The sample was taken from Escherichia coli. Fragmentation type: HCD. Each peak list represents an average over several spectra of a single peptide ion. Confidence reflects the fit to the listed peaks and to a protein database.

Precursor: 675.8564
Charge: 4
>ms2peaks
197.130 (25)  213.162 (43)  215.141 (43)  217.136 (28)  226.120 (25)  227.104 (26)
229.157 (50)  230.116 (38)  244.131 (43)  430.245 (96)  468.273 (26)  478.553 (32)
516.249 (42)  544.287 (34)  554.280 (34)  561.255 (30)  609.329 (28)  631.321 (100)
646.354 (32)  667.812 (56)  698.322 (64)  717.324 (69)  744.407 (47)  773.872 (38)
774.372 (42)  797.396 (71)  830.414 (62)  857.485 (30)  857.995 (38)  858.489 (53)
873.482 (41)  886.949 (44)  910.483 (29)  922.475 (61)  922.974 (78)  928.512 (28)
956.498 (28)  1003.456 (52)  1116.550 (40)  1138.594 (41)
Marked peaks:
430.245	y4
544.287	y5
631.321	y6
744.407	y7
857.485	y8
928.512	y9
609.329	y21 4+
717.324	b11 2+
478.553	b11 3+
773.872	b12 2+
516.249	b12 3+
830.414	b13 2+
886.949	b14 2+
922.475	b15 2+
858.489	y16-H2O 2+
774.372	b12 2+ 13C
922.974	b15 2+ 13C
Sequence: EHRHEFMTVEHLLLALLSNPSAR
Estimated confidence: strong, 90%
Also possible: none found
Theoretical neutral mass: 2699.3966 Da; Matched intensity: 50%; Source protein: ATP-dependent Clp protease ATP-binding subunit ClpA (clpA, P0ABH9); Protein positions: 19-41; Species: Escherichia coli